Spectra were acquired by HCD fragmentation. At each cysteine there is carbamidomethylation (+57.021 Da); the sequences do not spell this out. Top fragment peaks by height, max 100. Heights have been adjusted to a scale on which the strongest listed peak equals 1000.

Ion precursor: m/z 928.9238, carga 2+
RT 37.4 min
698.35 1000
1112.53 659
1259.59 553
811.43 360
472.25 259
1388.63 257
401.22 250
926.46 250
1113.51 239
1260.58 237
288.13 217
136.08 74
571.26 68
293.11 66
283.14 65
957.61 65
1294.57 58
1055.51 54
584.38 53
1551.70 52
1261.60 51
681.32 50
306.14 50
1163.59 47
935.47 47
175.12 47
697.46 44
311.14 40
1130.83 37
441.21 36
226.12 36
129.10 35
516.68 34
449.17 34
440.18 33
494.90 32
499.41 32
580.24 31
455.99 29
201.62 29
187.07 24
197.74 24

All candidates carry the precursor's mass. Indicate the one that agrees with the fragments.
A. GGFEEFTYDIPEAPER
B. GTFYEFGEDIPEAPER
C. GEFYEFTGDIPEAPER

Choose B, GTFYEFGEDIPEAPER. Match counts for b and y ions: 6 for A, 12 for B and 7 for C.

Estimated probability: 0.99
Labelled peaks: 698.35 [y6+] | 1112.53 [y10+] | 1259.59 [y11+] | 811.43 [y7+] | 472.25 [y4+] | 1388.63 [y12+] | 401.22 [y3+] | 926.46 [y8+] | 288.13 [b3-H2O+] | 136.08 [imm. Y] | 293.11 [int. YE] | 283.14 [int. FY-CO] | 1055.51 [y9+] | 1551.70 [y13+] | 681.32 [y6-NH3+] | 306.14 [b3+] | 175.12 [y1+] | 311.14 [int. FY] | 449.17 [int. FGED] | 440.18 [int. FYE] | 580.24 [b5-H2O+] | 187.07 [int. GE]